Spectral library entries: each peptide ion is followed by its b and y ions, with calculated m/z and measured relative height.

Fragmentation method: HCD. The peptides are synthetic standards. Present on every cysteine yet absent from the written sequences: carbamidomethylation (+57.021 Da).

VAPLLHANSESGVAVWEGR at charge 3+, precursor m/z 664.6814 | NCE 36
171.113 ... 280 = b2, 175.119 ... 190 = y1, 232.140 ... 340 = y2, 268.166 ... 30 = b3, 274.135 ... 20 = y4++,
361.183 ... 170 = y3, 547.262 ... 840 = y4, 588.804 ... 50 = b12++, 631.393 ... 30 = b6, 646.331 ... 540 = y5,
702.430 ... 50 = b7, 717.368 ... 1000 = y6, 749.855 ... 140 = y14++, 806.397 ... 20 = y15++, 816.436 ... 130 = y7,
873.458 ... 160 = y8, 911.466 ... 110 = y17++, 960.490 ... 300 = y9, 1089.532 ... 60 = y10, 1176.601 ... 230 = b12,
1275.669 ... 20 = b13, 1290.607 ... 130 = y12, 1361.644 ... 170 = y13, 1498.703 ... 60 = y14

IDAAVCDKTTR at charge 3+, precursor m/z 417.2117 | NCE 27
175.119 ... 30 = y1, 229.118 ... 180 = b2, 276.167 ... 20 = y2, 300.155 ... 20 = b3, 377.214 ... 50 = y3,
390.687 ... 180 = y6++, 440.221 ... 330 = y7++, 475.740 ... 320 = y8++, 505.309 ... 100 = y4, 511.258 ... 680 = y9++,
568.772 ... 1000 = y10++, 620.336 ... 120 = y5, 780.367 ... 390 = y6, 879.435 ... 130 = y7, 950.472 ... 40 = y8

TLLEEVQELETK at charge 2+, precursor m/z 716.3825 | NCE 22
147.113 ... 70 = y1, 215.139 ... 1000 = b2, 248.160 ... 220 = y2, 328.223 ... 370 = b3, 377.203 ... 270 = y3,
457.266 ... 210 = b4, 490.287 ... 130 = y4, 552.775 ... 10 = y9++, 586.308 ... 160 = b5, 609.317 ... 810 = y10++,
619.330 ... 190 = y5, 665.859 ... 60 = y11++, 685.377 ... 170 = b6, 747.388 ... 370 = y6, 813.435 ... 60 = b7,
846.457 ... 330 = y7, 942.478 ... 80 = b8, 975.499 ... 500 = y8, 1055.562 ... 110 = b9, 1104.542 ... 680 = y9,
1184.604 ... 70 = b10, 1217.626 ... 760 = y10, 1285.652 ... 30 = b11

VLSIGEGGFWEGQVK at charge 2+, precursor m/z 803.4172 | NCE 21
147.113 ... 100 = y1, 213.160 ... 270 = b2, 246.181 ... 110 = y2, 300.192 ... 270 = b3, 374.240 ... 30 = y3,
413.276 ... 80 = b4, 431.261 ... 190 = y4, 470.297 ... 70 = b5, 560.304 ... 130 = y5, 597.283 ... 160 = y11++,
599.340 ... 120 = b6, 653.825 ... 370 = y12++, 656.361 ... 50 = b7, 697.341 ... 1000 = y13++, 713.383 ... 30 = b8,
746.383 ... 210 = y6, 753.883 ... 140 = y14++, 860.451 ... 50 = b9, 893.452 ... 90 = y7, 950.473 ... 210 = y8,
1007.495 ... 510 = y9, 1046.531 ... 30 = b10, 1136.537 ... 220 = y10, 1175.573 ... 80 = b11, 1193.559 ... 960 = y11,
1306.643 ... 150 = y12, 1360.653 ... 50 = b13, 1393.675 ... 360 = y13, 1459.722 ... 70 = b14

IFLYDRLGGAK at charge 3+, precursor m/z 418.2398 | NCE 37
147.113 ... 410 = y1, 218.150 ... 120 = y2, 261.160 ... 250 = b2, 275.171 ... 80 = y3, 301.193 ... 40 = y6++,
332.193 ... 190 = y4, 440.238 ... 190 = y8++, 445.277 ... 90 = y5, 496.780 ... 240 = y9++, 601.378 ... 180 = y6,
716.405 ... 420 = y7, 879.468 ... 1000 = y8, 992.552 ... 220 = y9

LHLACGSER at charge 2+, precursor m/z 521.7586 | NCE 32
175.119 ... 60 = y1, 251.150 ... 860 = b2, 364.234 ... 220 = b3, 435.271 ... 20 = b4, 448.215 ... 40 = y4,
465.217 ... 600 = y8++, 608.246 ... 140 = y5, 679.283 ... 570 = y6, 792.367 ... 1000 = y7, 929.426 ... 20 = y8

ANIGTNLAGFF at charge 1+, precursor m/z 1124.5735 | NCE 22
186.087 ... 14 = b2, 299.171 ... 55 = b3, 356.193 ... 41 = b4, 441.213 ... 55 = y4, 457.241 ... 178 = b5,
571.283 ... 233 = b6, 668.340 ... 233 = y6, 684.367 ... 877 = b7, 755.405 ... 712 = b8, 769.388 ... 96 = y7,
812.426 ... 315 = b9, 826.409 ... 233 = y8, 939.493 ... 288 = y9, 959.495 ... 1000 = b10, 1053.536 ... 14 = y10

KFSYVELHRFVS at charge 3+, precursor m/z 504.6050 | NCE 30
106.050 ... 110 = y1, 205.118 ... 30 = y2, 276.171 ... 70 = b2, 323.177 ... 310 = y5++, 352.187 ... 10 = y3,
363.203 ... 20 = b3, 379.719 ... 370 = y6++, 444.240 ... 70 = y7++, 493.775 ... 160 = y8++, 502.764 ... 40 = b8++,
508.288 ... 310 = y4, 526.266 ... 120 = b4, 575.306 ... 150 = y9++, 580.814 ... 120 = b9++, 618.822 ... 740 = y10++,
625.334 ... 140 = b5, 645.347 ... 620 = y5, 654.348 ... 150 = b10++, 692.356 ... 1000 = y11++, 703.883 ... 60 = b11++,
754.377 ... 190 = b6, 758.431 ... 290 = y6, 867.461 ... 50 = b7, 887.473 ... 280 = y7, 986.542 ... 110 = y8,
1149.605 ... 30 = y9, 1236.637 ... 10 = y10

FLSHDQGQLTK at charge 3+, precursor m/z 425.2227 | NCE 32
147.113 ... 510 = y1, 248.160 ... 480 = y2, 261.160 ... 40 = b2, 361.245 ... 230 = y3, 463.738 ... 1000 = y8++,
507.254 ... 870 = y9++, 546.325 ... 260 = y5, 563.796 ... 340 = y10++, 674.383 ... 230 = y6, 789.410 ... 750 = y7,
926.469 ... 100 = y8

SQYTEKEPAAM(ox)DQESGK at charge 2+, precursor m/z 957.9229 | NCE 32
147.113 ... 71 = y1, 204.134 ... 200 = y2, 216.098 ... 1000 = b2, 291.166 ... 471 = y3, 379.161 ... 300 = b3,
420.209 ... 157 = y4, 480.209 ... 186 = b4, 548.267 ... 271 = y5, 609.251 ... 186 = b5, 653.801 ... 43 = y12++,
663.294 ... 157 = y6, 737.346 ... 100 = b6, 768.846 ... 86 = y14++, 810.330 ... 86 = y7, 812.843 ... 14 = b14++,
850.378 ... 186 = y15++, 866.389 ... 786 = b7, 881.367 ... 100 = y8, 914.407 ... 14 = y16++, 952.404 ... 71 = y9,
963.442 ... 29 = b8, 1034.479 ... 71 = b9, 1049.457 ... 943 = y10, 1105.516 ... 71 = b10, 1178.499 ... 286 = y11,
1306.594 ... 157 = y12, 1367.578 ... 43 = b12, 1435.637 ... 71 = y13, 1536.685 ... 71 = y14, 1624.680 ... 29 = b14,
1699.748 ... 29 = y15

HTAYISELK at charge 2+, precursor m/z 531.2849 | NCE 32
147.113 ... 1000 = y1, 239.114 ... 720 = b2, 260.197 ... 510 = y2, 310.151 ... 90 = b3, 337.169 ... 20 = b6++,
389.239 ... 110 = y3, 473.214 ... 200 = b4, 476.271 ... 250 = y4, 586.298 ... 240 = b5, 589.356 ... 90 = y5,
673.330 ... 110 = b6, 752.419 ... 160 = y6, 802.373 ... 340 = b7, 823.456 ... 460 = y7, 915.457 ... 120 = b8,
924.504 ... 490 = y8

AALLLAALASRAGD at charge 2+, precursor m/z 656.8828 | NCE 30
134.045 ... 100 = y1, 143.081 ... 40 = b2, 191.066 ... 60 = y2, 256.166 ... 710 = b3, 262.103 ... 70 = y3,
369.250 ... 600 = b4, 418.204 ... 190 = y4, 482.334 ... 240 = b5, 505.237 ... 380 = y5, 526.335 ... 60 = b11++,
553.371 ... 260 = b6, 576.274 ... 650 = y6, 624.408 ... 250 = b7, 689.358 ... 530 = y7, 737.492 ... 80 = b8,
760.395 ... 760 = y8, 808.529 ... 40 = b9, 831.432 ... 1000 = y9, 944.516 ... 650 = y10, 1051.662 ... 150 = b11,
1057.600 ... 120 = y11, 1170.684 ... 30 = y12

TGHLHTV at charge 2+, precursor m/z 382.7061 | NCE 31
110.071 ... 1000 = immonium H, 118.086 ... 190 = y1, 159.076 ... 190 = b2, 219.134 ... 440 = y2, 273.643 ... 450 = b5++,
296.135 ... 640 = b3, 303.672 ... 310 = y5++, 324.167 ... 200 = b6++, 332.182 ... 240 = y6++, 356.193 ... 250 = y3,
409.219 ... 300 = b4, 469.277 ... 140 = y4, 546.278 ... 280 = b5, 606.336 ... 50 = y5, 647.326 ... 40 = b6,
663.357 ... 90 = y6